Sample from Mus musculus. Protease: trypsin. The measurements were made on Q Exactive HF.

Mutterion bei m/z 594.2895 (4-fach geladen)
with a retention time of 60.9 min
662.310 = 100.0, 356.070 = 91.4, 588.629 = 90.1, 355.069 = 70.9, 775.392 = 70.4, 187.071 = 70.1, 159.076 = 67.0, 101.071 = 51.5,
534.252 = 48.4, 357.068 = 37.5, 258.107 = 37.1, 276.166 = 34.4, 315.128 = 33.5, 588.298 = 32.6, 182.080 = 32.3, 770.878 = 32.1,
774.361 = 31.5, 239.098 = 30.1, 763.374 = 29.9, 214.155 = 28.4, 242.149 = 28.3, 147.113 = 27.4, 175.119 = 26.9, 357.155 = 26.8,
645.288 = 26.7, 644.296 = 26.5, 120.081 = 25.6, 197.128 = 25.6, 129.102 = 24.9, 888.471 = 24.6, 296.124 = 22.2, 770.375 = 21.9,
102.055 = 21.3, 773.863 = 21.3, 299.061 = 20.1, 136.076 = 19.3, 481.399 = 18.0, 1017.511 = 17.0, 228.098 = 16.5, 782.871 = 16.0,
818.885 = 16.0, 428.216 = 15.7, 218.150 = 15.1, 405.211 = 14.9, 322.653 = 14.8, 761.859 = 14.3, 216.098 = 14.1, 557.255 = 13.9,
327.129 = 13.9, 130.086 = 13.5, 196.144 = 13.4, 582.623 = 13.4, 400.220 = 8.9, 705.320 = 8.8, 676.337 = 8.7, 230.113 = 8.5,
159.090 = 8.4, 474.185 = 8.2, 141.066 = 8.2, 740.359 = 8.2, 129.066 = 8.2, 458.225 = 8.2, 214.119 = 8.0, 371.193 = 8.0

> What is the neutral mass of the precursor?
(m/z − 1.00728) × 4 = 2373.129 Da.

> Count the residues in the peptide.
The peptide has 21 residues.

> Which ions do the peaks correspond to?
175.119 -> y1, 276.166 -> y2, 405.211 -> y3, 534.252 -> y4, 662.310 -> y5, 775.392 -> y6, 888.471 -> y7, 1017.511 -> y8, 187.071 -> b2, 258.107 -> b3, 315.128 -> b4, 428.216 -> b5, 557.255 -> b6, 644.296 -> b7, 645.288 -> y5-NH3, 322.653 -> y5-H2O(2+), 159.076 -> a2, 230.113 -> a3, 400.220 -> a5, 242.149 -> int. AGL, 371.193 -> int. QEL, 458.225 -> int. LESQ, 474.185 -> int. DTQE, 101.071 -> imm Q, 102.055 -> imm E

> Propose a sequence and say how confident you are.
1) DAAGLESQLQDTQELLQEETR	0.99

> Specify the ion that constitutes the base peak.
The ion at m/z 662.310 is y5, corresponding to the last 5 residues (QEETR), charge 1+.

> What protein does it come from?
Myosin-10 (Myh10, Q61879), residues 1309 to 1329.

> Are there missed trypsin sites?
No site was missed.

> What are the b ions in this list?
b2, b3, b4, b5, b6 and b7.